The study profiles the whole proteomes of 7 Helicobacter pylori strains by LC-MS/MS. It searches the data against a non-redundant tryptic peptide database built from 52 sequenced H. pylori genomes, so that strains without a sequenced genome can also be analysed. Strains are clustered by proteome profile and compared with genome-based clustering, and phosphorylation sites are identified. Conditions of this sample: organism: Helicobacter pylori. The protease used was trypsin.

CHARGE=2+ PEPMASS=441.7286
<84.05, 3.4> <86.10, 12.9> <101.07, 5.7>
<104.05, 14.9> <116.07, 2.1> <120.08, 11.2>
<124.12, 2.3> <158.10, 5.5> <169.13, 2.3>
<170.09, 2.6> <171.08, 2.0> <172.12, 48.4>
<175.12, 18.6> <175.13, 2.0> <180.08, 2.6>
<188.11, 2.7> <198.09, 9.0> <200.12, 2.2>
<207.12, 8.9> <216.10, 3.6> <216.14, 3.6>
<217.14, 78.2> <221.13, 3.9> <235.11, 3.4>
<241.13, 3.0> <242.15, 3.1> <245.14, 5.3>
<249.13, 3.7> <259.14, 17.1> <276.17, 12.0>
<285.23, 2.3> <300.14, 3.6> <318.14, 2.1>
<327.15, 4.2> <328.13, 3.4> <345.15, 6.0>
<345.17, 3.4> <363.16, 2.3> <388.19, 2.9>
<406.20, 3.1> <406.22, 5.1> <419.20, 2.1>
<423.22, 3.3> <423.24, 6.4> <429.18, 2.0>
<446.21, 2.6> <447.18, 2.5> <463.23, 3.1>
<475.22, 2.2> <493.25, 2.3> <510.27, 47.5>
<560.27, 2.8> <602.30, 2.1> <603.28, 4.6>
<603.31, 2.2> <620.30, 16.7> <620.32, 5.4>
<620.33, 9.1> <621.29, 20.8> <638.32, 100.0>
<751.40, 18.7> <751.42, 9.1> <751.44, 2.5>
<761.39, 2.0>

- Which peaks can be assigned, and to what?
  y5 638.32
a2 217.14
y4 510.27
y5-NH3 621.29
y1 175.12
y2-NH3 259.14
imm. M 104.05
imm. L/I 86.10
y2 276.17
imm. F 120.08
y6 751.42
int. QS-H2O 198.09
y3 423.24
y1-NH3 158.10
y5-H2O 620.32
b2 245.14
y3-NH3 406.22
int. QS 216.10
int. SF 235.11
y4-NH3 493.25

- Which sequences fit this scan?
  MIQSFTR
Est. probability: 99%
Lower-ranked matches: none

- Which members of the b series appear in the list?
  b2.

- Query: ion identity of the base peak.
  m/z 638.32 = y5; the last 5 residues (QSFTR), charge 1+.

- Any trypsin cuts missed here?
  No missed sites.